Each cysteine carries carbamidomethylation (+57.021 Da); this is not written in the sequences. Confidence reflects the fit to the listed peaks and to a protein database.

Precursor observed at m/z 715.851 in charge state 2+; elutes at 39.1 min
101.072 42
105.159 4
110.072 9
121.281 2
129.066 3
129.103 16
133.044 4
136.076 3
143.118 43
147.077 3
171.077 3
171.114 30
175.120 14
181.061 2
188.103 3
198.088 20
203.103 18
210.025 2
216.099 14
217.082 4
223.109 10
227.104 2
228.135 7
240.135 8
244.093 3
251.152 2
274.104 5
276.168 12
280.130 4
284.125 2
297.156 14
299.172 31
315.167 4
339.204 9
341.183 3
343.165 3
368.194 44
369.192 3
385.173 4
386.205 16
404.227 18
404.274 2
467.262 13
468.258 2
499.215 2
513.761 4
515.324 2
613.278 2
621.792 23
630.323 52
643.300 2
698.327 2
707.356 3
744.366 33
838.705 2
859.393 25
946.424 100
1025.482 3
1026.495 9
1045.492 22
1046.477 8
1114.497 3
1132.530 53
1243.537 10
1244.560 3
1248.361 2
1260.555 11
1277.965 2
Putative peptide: AVQSVSDNPEGATR
Conf.: 99%
Modified residues: none
Molecular formula: C57H95N19O24
Calculated mass: 1429.6797 Da
Matched intensity: 76%
Cleavages seen: 10 of 13
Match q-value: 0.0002
Species: Nematostella vectensis
Precursor neutral mass: 1429.687 Da
Fragment ions: imm Q (101.072) | internal GA (129.066) | a2 (143.118) | b2 (171.114) | y1 (175.120) | internal QS-CO (188.103) | internal QS-H2O (198.088) | internal QS (216.099) | internal PE (227.104) | internal VQ (228.135) | y2 (276.168) | internal PEG (284.125) | internal VQS-H2O (297.156) | b3 (299.172) | internal VQS (315.167) | b4-H2O (368.194) | b4 (386.205) | y4 (404.227) | b5-H2O (467.262) | y12-H2O²⁺ (621.792) | y6 (630.323) | y7 (744.366) | y8 (859.393) | y9 (946.424) | y10 (1045.492) | y11 (1132.530)

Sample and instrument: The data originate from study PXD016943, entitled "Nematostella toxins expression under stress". Sample from Nematostella vectensis. The digesting enzyme was trypsin. Fragmentation was carried out by HCD, with Q Exactive as the instrument.